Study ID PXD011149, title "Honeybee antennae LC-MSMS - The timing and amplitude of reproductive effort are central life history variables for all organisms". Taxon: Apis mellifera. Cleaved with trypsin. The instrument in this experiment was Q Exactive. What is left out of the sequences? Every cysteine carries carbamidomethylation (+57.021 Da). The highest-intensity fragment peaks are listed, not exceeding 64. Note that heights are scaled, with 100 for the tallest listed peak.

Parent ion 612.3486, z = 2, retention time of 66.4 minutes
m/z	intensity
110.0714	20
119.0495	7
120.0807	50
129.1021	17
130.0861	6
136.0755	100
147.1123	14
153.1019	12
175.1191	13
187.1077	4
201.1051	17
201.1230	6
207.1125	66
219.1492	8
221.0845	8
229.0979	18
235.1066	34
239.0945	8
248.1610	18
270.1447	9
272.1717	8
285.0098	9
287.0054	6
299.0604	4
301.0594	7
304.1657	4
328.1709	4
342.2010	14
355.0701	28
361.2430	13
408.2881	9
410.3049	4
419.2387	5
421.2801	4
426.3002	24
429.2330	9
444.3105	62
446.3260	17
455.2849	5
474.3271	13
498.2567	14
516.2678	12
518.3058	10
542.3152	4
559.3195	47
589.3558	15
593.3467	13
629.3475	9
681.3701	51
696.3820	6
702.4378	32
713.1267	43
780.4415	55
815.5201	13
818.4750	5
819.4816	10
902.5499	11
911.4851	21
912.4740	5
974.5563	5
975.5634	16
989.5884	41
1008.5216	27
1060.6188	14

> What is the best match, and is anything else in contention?
YASSIIDIITK, firm, 99%

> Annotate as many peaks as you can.
- y1, 147.1123
- y2, 248.1610
- y3, 361.2430
- y4, 474.3271
- y5, 589.3558
- y6, 702.4378
- y7, 815.5201
- y8, 902.5499
- y9, 989.5884
- y10, 1060.6188
- b2, 235.1066
- y1-18, 129.1021
- y1-17, 130.0861
- a2, 207.1125
- int IID, 342.2010
- int SIID, 429.2330
- int IIDI, 455.2849
- Y immonium, 136.0755

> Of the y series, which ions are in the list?
y1, y2, y3, y4, y5, y6, y7, y8, y9 and y10.